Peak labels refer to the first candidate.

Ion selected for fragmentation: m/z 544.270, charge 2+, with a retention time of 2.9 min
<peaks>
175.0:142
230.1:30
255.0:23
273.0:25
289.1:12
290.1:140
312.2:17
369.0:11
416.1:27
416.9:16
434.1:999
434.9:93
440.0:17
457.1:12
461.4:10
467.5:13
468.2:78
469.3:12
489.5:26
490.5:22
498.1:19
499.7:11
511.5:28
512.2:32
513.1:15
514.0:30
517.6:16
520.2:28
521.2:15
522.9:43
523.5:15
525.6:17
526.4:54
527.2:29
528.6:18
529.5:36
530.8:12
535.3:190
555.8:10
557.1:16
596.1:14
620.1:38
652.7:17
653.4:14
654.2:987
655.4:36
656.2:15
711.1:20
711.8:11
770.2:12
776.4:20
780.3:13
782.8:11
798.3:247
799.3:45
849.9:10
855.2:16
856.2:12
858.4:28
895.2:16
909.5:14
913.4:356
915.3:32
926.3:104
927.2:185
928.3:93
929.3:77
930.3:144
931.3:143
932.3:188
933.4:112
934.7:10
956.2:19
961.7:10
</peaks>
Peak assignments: 175.0: y1 | 290.1: y2 | 434.1: y4 | 620.1: y6 | 468.2: b1 | 654.2: b3 | 711.1: b4 | 798.3: b5 | 913.4: b6 | 273.0: y2-NH3 | 416.1: y4-H2O | 535.3: prec-H2O^2 | 469.3: b1 M+1 | 799.3: b5 M+1
Candidate: (+304.21)-YADGSDR [high]
Modifications: an iTRAQ 8-plex tag on the N-terminus; Bonds covered: 5 of 6; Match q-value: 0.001; Protein match: Ribosome biogenesis protein ERB1 (ERB1, Q04660); Species: Saccharomyces cerevisiae; Observed mass: 1086.525 Da; Residues whose order the peaks leave open: A2-D3

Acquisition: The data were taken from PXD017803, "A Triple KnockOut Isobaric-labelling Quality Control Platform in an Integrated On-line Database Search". Species: Saccharomyces cerevisiae. The study presents a quality control platform for isobaric-tag (TMTpro) quantification built on a Triple Knock-Out yeast digest standard, in which knockout channels reveal ratio compression from ion interference. Labelled standard digests are acquired with different acquisition methods to compare interference and instrument performance. Proteins were proteolysed with trypsin. The technique used to fragment the peptides was CID. The fragment scans are low resolution (about ±0.5 m/z).